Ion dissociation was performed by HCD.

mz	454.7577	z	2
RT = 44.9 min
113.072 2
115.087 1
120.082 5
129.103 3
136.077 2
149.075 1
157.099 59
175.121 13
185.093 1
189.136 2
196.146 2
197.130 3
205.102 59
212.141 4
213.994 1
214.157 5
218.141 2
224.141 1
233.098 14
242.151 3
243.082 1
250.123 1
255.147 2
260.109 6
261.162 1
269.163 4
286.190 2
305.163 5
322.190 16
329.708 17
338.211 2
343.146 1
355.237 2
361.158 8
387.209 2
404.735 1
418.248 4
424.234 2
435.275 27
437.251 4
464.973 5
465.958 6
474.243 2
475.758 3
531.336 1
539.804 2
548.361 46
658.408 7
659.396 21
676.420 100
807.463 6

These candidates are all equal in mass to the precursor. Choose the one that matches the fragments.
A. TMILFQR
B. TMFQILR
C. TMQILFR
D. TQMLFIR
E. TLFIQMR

Choice C, TMQILFR.

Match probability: 99%
Labelled peaks: 175.121 y1+, 322.190 y2+, 435.275 y3+, 548.361 y4+, 676.420 y5+, 807.463 y6+, 233.098 b2+, 361.158 b3+, 474.243 b4+, 305.163 y2-NH3+, 418.248 y3-NH3+, 531.336 y4-NH3+, 659.396 y5-NH3+, 343.146 b3-H2O+, 205.102 a2+, 214.157 internal QI-CO, 242.151 internal QI, 260.109 internal MQ, 261.162 internal LF, 355.237 internal QIL, 120.082 imm F